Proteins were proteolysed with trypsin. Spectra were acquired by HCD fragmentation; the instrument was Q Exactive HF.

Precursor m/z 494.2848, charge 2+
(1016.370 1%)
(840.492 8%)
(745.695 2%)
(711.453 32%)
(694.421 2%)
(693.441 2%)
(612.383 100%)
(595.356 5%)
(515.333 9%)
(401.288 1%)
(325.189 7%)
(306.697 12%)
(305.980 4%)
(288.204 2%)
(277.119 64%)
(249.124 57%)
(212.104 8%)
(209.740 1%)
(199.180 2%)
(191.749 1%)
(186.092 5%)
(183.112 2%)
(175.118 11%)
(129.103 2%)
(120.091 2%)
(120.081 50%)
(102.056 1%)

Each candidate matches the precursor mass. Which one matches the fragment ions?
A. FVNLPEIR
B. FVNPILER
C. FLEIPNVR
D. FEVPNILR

FEVPNILR, listed as D. The number of matched b and y ions is 3 for A, 2 for B, 2 for C and 9 for D.

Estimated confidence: 99%
Peak assignments: 175.118 -> y(1), 288.204 -> y(2), 401.288 -> y(3), 515.333 -> y(4), 612.383 -> y(5), 306.697 -> y(5)^2, 711.453 -> y(6), 840.492 -> y(7), 277.119 -> b(2), 595.356 -> y(5)-NH3, 694.421 -> y(6)-NH3, 249.124 -> a(2), 212.104 -> internal PN, 325.189 -> internal PNI, 102.056 -> imm E, 120.081 -> imm F